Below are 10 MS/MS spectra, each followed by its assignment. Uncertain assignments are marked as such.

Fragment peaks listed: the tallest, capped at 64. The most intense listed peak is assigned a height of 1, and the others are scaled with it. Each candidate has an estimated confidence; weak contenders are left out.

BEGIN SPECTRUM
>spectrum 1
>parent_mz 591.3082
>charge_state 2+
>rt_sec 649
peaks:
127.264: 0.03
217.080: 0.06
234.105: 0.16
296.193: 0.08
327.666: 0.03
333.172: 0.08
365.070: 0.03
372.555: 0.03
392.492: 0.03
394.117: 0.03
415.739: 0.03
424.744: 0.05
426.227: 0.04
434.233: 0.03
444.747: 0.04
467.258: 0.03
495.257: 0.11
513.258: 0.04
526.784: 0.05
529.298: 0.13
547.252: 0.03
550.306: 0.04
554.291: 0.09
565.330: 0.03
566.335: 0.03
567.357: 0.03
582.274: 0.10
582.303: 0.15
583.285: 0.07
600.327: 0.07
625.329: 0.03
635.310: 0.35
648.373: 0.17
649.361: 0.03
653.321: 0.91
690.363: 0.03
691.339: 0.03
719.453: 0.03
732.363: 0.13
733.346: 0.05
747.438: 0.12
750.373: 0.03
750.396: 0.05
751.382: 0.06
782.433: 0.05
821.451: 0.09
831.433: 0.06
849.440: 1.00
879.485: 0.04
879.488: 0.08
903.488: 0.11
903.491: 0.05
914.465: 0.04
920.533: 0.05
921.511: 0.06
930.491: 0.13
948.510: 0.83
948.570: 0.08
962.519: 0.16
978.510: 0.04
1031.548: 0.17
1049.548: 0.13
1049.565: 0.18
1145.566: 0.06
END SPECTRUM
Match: SNTPIS(-18.01)APVVTN
Estimated probability: 0.80
Ion assignments:
- 234.11: y(2)
- 333.17: y(3)
- 529.30: y(5)
- 600.33: y(6)
- 782.43: y(8)
- 879.49: y(9)
- 513.26: b(5)
- 582.27: b(6)
- 653.32: b(7)
- 750.37: b(8)
- 849.44: b(9)
- 948.51: b(10)
- 1049.57: b(11)
- 217.08: y(2)-NH3
- 962.52: y(10)-H2O
- 495.26: b(5)-H2O
- 635.31: b(7)-H2O
- 732.36: b(8)-H2O
- 733.35: b(8)-NH3
- 831.43: b(9)-H2O
- 930.49: b(10)-H2O
- 1031.55: b(11)-H2O
- 554.29: a(6)
- 625.33: a(7)
- 821.45: a(9)
- 582.30: parent-H2O^2
- 296.19: int. PVV

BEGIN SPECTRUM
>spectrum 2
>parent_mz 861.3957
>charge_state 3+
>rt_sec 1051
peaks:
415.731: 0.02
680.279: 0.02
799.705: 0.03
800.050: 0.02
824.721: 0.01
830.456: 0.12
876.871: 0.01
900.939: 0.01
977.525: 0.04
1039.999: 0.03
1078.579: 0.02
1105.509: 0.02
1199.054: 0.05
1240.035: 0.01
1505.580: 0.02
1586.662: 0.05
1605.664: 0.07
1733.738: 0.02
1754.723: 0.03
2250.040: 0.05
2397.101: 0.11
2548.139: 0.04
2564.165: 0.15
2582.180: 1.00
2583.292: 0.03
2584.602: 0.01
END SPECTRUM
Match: NAFGDGLSQSAEGTFTFPADVTTVK with a sodium ion in place of a proton (+21.982 Da); the site is not settled
Estimated probability: 0.40
Ion assignments:
- 830.46: y(8)
- 415.73: y(8)^2
- 977.53: y(9)
- 1078.58: y(10)
- 2250.04: y(22)
- 2397.10: y(23)
- 1199.05: y(23)^2
- 799.71: y(23)^3
- 1605.66: b(16)
- 2582.18: parent

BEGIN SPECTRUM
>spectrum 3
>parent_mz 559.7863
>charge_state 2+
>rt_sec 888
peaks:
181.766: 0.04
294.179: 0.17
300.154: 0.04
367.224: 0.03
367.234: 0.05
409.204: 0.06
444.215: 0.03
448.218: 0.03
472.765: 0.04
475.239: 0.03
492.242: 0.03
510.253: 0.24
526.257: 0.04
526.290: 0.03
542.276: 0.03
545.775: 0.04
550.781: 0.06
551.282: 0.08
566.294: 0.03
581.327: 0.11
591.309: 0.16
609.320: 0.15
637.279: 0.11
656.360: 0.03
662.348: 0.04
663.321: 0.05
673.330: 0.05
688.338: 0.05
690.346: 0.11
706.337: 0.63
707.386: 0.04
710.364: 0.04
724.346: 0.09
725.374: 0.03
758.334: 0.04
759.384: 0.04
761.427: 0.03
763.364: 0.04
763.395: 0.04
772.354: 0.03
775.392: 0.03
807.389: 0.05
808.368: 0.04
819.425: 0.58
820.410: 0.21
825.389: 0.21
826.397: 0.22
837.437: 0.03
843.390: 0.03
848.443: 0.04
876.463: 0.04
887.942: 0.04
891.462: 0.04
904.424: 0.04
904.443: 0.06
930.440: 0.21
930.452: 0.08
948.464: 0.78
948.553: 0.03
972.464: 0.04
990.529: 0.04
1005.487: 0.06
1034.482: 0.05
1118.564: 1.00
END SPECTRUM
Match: GLEID(-18.01)VTDFK
Estimated probability: 0.80
Ion assignments:
- 294.18: y(2)
- 409.20: y(3)
- 706.34: y(6)
- 819.43: y(7)
- 948.46: y(8)
- 300.15: b(3)
- 510.25: b(5)
- 609.32: b(6)
- 710.36: b(7)
- 825.39: b(8)
- 972.46: b(9)
- 930.45: y(8)-H2O
- 492.24: b(5)-H2O
- 591.31: b(6)-H2O
- 807.39: b(8)-H2O
- 581.33: a(6)
- 550.78: parent-H2O^2
- 551.28: parent-NH3^2
- 1118.56: parent
- 826.40: b(8) iso1

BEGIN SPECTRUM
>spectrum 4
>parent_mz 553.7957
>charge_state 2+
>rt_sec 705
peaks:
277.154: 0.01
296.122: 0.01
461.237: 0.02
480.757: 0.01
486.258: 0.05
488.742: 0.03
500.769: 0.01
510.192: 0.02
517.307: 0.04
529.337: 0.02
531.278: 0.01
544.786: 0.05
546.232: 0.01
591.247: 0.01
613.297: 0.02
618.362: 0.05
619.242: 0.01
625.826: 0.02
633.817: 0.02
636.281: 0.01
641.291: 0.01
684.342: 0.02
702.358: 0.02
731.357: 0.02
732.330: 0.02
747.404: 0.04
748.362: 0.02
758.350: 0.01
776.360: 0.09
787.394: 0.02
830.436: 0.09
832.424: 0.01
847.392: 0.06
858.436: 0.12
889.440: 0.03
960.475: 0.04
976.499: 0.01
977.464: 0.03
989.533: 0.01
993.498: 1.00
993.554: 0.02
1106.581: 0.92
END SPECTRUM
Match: IYT(-18.01)ETWLAK
Estimated probability: 0.90
Ion assignments:
- 517.31: y(4)
- 618.36: y(5)
- 747.40: y(6)
- 830.44: y(7)
- 993.50: y(8)
- 277.15: b(2)
- 776.36: b(6)
- 889.44: b(7)
- 960.48: b(8)
- 488.74: y(8)-NH3^2
- 758.35: b(6)-H2O
- 748.36: a(6)
- 544.79: parent-H2O^2
- 1106.58: parent

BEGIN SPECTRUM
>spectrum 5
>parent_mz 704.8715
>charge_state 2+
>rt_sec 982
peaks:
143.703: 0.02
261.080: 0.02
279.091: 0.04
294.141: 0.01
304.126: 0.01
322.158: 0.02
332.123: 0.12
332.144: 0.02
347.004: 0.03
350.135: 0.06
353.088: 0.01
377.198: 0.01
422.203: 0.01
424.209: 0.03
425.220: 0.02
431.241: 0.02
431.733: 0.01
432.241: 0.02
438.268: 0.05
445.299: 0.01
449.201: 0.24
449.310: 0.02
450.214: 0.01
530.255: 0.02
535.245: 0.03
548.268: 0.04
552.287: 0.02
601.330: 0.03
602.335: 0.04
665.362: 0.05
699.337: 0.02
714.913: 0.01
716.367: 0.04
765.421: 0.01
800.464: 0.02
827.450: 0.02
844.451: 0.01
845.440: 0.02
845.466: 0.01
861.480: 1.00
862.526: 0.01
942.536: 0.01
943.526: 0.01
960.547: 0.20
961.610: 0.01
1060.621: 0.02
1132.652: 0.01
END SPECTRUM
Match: (+27.99)-YSAVVPVIQYNK
Estimated probability: 0.40
Ion assignments:
- 665.36: y(5)
- 861.48: y(7)
- 431.24: y(7)^2
- 960.55: y(8)
- 350.14: b(3)
- 449.20: b(4)
- 548.27: b(5)
- 535.25: y(4)-NH3
- 844.45: y(7)-NH3
- 943.53: y(8)-NH3
- 332.12: b(3)-H2O
- 530.26: b(5)-H2O
- 438.27: int. PVIQ
- 601.33: int. PVIQY

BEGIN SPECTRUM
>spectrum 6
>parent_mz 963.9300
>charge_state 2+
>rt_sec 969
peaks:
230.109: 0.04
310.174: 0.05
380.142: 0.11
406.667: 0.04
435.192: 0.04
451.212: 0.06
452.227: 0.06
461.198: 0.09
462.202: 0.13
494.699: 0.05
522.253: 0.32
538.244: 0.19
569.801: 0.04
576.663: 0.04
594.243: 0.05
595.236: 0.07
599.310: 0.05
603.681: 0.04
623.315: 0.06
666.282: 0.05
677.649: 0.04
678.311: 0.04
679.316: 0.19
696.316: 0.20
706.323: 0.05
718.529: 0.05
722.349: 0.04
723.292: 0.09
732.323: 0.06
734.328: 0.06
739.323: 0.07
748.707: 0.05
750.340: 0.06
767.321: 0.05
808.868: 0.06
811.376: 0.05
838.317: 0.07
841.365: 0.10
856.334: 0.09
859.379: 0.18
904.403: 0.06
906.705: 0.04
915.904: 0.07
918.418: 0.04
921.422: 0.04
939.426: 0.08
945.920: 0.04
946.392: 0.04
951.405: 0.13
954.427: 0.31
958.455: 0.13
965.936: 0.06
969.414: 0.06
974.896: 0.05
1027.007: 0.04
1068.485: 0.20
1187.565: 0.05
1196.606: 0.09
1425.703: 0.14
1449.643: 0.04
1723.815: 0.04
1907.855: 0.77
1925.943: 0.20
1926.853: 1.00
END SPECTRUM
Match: EYSVDFDIVYGTP(+15.99)DYK
Estimated probability: 0.45
Ion assignments:
- 310.17: y(2)
- 538.24: y(4)
- 696.32: y(6)
- 859.38: y(7)
- 958.46: y(8)
- 380.14: b(3)
- 594.24: b(5)
- 856.33: b(7)
- 969.41: b(8)
- 1068.49: b(9)
- 678.31: y(6)-H2O
- 841.37: y(7)-H2O
- 808.87: y(14)-H2O^2
- 461.20: b(4)-H2O
- 723.29: b(6)-H2O
- 838.32: b(7)-H2O
- 951.41: b(8)-H2O
- 1926.85: parent

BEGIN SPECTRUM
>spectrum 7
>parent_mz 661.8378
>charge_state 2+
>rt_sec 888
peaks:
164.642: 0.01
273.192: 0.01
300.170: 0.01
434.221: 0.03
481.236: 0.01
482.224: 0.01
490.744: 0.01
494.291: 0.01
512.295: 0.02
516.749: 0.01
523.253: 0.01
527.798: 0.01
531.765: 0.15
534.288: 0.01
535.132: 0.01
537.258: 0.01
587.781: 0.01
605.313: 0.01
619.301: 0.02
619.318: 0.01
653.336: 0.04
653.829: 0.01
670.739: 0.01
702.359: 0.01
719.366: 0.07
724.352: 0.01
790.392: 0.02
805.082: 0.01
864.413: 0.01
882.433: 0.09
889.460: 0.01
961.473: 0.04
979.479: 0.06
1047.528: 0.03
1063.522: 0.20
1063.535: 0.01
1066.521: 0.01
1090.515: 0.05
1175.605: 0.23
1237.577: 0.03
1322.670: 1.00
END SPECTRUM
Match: FIT(-18.01)PYWVGTEK
Estimated probability: 0.85
Ion assignments:
- 434.22: y(4)
- 719.37: y(6)
- 882.43: y(7)
- 979.48: y(8)
- 531.77: y(9)^2
- 1175.61: y(10)
- 790.39: b(6)
- 889.46: b(7)
- 1047.53: b(9)
- 864.41: y(7)-H2O
- 961.47: y(8)-H2O
- 481.24: y(8)-H2O^2
- 523.25: y(9)-NH3^2
- 653.34: parent-NH3^2
- 1322.67: parent

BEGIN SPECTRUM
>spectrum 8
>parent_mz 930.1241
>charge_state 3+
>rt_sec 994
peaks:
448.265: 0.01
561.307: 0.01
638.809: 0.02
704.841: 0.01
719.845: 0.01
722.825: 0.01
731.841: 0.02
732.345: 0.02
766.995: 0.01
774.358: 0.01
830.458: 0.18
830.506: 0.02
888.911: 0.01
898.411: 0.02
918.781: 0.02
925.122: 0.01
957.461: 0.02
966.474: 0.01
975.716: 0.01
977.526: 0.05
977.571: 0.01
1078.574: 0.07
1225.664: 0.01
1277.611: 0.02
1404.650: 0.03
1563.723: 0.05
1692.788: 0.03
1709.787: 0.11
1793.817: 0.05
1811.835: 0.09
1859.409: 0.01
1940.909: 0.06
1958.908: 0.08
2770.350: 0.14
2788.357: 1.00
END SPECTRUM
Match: VKN(+0.98)AFGDGLSQSAEGTFTFPADVTTVK
Estimated probability: 0.75
Close rivals: VKNAFGDGLSQ(+0.98)SAEGTFTFPADVTTVK, 0.05
Same sequence; the site is what is uncertain.
Ion assignments for the first candidate:
- 830.46: y(8)
- 977.53: y(9)
- 1078.57: y(10)
- 638.81: b(13)^2
- 731.84: b(15)^2
- 1563.72: b(16)
- 1811.84: b(18)
- 1958.91: b(19)
- 1692.79: b(17)-H2O
- 1793.82: b(18)-H2O
- 1940.91: b(19)-H2O
- 2788.36: parent
- 732.35: b(15)^2 iso1

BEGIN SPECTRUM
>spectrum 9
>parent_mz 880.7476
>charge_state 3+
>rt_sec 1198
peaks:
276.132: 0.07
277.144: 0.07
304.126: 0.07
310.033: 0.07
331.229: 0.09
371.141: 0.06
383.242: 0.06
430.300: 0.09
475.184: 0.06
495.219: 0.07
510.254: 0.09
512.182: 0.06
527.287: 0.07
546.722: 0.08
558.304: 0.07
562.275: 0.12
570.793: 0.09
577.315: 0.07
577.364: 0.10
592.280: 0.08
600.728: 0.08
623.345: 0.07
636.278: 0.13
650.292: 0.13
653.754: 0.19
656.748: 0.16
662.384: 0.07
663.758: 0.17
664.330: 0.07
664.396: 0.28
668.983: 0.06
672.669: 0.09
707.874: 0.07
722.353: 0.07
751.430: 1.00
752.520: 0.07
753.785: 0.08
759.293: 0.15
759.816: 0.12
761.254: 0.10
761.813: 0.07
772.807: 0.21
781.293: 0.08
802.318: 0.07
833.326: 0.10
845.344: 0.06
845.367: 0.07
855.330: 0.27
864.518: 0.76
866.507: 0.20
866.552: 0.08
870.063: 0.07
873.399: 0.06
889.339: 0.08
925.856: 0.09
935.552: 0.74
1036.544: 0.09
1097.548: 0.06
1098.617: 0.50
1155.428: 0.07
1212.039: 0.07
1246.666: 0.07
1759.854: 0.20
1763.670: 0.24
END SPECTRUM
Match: FQSWTNNGTN(+0.98)GDAFYAISSFVIAK isolated at M+1
Estimated probability: 0.55
Close rivals: FQSWTNN(+0.98)GTN(+0.98)GDAFYAISSFVIAK, 0.20; FQSWTN(+0.98)NGTNGDAFYAISSFVIAK isolated at M+1, 0.10
Ion assignments for the first candidate:
- 331.23: y(3)
- 430.30: y(4)
- 577.36: y(5)
- 664.40: y(6)
- 751.43: y(7)
- 864.52: y(8)
- 935.55: y(9)
- 1098.62: y(10)
- 623.35: y(11)^2
- 276.13: b(2)
- 650.29: b(5)
- 707.87: y(13)-NH3^2

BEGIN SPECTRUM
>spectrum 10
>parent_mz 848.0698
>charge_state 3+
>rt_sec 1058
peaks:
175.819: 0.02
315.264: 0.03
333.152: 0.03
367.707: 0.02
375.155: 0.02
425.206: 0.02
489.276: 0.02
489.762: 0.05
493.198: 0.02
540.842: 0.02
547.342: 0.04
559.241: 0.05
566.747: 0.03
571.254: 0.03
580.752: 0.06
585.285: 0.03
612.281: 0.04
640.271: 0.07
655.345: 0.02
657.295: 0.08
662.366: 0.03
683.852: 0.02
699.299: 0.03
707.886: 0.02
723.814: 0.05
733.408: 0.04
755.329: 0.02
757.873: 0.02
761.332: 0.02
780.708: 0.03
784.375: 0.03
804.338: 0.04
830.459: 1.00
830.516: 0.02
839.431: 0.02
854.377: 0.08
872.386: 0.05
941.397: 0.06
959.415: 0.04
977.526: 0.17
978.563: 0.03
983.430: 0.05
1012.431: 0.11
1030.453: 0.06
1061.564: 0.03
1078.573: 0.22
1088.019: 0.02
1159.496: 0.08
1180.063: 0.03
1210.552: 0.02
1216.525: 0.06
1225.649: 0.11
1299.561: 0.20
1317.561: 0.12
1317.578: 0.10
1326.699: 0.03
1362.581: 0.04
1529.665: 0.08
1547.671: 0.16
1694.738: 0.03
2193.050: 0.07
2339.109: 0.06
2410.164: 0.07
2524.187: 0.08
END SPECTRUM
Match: NAFGD(-18.01)GLSQSAEGTFTFPADVTTVK
Estimated probability: 0.80
Ion assignments:
- 547.34: y(5)
- 662.37: y(6)
- 733.41: y(7)
- 830.46: y(8)
- 977.53: y(9)
- 1078.57: y(10)
- 1225.65: y(11)
- 1326.70: y(12)
- 333.15: b(3)
- 657.30: b(7)
- 872.39: b(9)
- 959.42: b(10)
- 1030.45: b(11)
- 1159.50: b(12)
- 1216.53: b(13)
- 1317.58: b(14)
- 655.35: y(12)-NH3^2
- 683.85: y(13)-NH3^2
- 2193.05: y(22)-NH3
- 2339.11: y(23)-H2O
- 2410.16: y(24)-H2O
- 640.27: b(7)-NH3
- 854.38: b(9)-H2O
- 941.40: b(10)-H2O
- 1012.43: b(11)-H2O
- 1299.56: b(14)-H2O
- 1547.67: b(16)-H2O
- 1694.74: b(17)-H2O
- 585.29: int. PADVTT

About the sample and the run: The peptides result from digestion with trypsin. Run on timsTOF Pro, fragmented with CID.